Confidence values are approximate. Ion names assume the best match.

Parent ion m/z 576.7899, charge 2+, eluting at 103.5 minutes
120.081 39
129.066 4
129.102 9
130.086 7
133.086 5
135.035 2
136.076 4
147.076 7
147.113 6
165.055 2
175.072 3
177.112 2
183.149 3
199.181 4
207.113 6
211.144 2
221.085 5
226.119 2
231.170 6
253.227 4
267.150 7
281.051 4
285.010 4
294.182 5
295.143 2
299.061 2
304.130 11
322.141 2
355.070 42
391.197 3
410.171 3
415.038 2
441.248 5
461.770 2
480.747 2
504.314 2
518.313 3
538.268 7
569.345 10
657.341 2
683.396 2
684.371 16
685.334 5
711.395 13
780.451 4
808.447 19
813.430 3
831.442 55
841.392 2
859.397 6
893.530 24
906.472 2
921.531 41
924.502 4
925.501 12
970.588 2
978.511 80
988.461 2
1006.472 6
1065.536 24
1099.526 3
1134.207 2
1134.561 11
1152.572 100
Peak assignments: 147.113 = y1 +K | 294.182 = y2 +F | 441.248 = y3 +F | 569.345 = y4 +K | 684.371 = y5 +D | 831.442 = y6 +F | 978.511 = y7 +F | 1065.536 = y8 +S | 175.072 = b2 +SS | 322.141 = b3 +F | 859.397 = b7 | 1006.472 = b8 +F | 129.102 = y1-H2O | 130.086 = y1-NH3 | 813.430 = y6-H2O | 480.747 = y7-H2O++ | 304.130 = b3-H2O | 841.392 = b7-H2O | 988.461 = b8-H2O | 147.076 = a2 | 1152.572 = precursor | 267.150 = FF-CO internal | 295.143 = FF internal | 391.197 = FDK internal | 410.171 = FFD internal | 538.268 = FFDK internal | 120.081 = Imm-F
Peptide matches:
#1 SSFFDKFFK (99%)
Formula: C58H77N11O14 | Backbone bonds with an ion: 8 of 8 | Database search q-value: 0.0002 | Source protein: Breast carcinoma-amplified sequence 1 (BCAS1, O75363) | Protein positions: 191-199

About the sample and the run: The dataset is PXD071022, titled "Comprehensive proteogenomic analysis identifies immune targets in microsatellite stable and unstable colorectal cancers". The sample analysed here came from Homo sapiens. The sample: material: primary tumor tissue (colon); clinical group: colorectal adenocarcinoma; extract: HLA class I peptides (W6/32 immunoprecipitation). The peptides were not produced by a protease digestion step. The mass spectrometer used for acquisition was Orbitrap Ascend.